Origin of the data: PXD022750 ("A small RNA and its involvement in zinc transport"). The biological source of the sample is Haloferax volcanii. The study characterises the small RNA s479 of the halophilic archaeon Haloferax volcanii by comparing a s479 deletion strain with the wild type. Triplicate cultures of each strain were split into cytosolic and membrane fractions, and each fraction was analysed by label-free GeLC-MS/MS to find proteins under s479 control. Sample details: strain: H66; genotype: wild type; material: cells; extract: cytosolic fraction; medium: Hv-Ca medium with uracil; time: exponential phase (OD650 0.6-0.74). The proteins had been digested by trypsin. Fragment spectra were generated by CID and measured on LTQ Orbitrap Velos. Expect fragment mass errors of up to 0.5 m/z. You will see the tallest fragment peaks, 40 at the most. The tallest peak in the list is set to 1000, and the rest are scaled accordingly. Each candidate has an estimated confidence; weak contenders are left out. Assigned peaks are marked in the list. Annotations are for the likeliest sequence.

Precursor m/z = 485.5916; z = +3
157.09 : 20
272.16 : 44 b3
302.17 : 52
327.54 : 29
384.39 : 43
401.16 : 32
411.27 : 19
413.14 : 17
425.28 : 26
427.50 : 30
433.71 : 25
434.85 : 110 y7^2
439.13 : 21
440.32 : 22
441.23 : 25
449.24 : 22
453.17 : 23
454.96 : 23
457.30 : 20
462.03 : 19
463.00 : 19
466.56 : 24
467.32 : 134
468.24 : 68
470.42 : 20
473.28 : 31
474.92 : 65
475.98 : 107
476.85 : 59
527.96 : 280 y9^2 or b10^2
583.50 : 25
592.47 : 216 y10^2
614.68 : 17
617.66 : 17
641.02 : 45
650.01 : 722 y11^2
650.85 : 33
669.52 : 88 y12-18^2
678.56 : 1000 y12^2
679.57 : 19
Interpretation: VGDESVTLPRPER (prob. 0.99)
Elemental formula: C61H103N19O22 | Precursor mass error: +0.3 ppm | Intensity explained: 68% | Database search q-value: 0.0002